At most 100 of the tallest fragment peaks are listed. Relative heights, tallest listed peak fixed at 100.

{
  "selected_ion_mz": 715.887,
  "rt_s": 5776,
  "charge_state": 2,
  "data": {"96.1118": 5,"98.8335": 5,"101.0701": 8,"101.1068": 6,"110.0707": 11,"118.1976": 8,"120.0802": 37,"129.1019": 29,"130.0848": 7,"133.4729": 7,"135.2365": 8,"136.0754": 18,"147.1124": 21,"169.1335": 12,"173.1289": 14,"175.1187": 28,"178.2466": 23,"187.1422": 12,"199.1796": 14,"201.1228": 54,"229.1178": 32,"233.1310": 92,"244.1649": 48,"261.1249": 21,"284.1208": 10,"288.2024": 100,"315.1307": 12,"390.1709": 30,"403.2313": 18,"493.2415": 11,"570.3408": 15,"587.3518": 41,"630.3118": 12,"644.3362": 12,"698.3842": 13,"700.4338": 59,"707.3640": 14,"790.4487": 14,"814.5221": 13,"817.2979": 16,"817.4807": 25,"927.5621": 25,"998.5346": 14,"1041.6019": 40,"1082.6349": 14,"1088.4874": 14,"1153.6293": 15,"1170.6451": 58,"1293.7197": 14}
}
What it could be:
* M[+15.9949]IENNLLAIDIR: 99%
Mods: oxidation on M1 | Molecular formula: C61H107N17O20S | Calculated mass: 1429.7599 Da | Explained intensity: 54% | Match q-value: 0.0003
Fragment annotation:
| m/z | ion |
|---|---|
| 288.2024 | y2 |
| 233.1310 | a2 |
| 700.4338 | y6 |
| 1170.6451 | y10 |
| 201.1228 | internal ID-CO |
| 587.3518 | y5 |
| 1041.6019 | y9 |
| 229.1178 | internal ID |
| 390.1709 | b3 |
| 175.1187 | y1 |
| 927.5621 | y8 |
| 261.1249 | b2 |
| 403.2313 | y3 |
| 1153.6293 | y10-NH3 |

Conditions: Recorded for this sample: organism: Saccharomyces cerevisiae. Digestion enzyme: trypsin. Peptide fragmentation: HCD.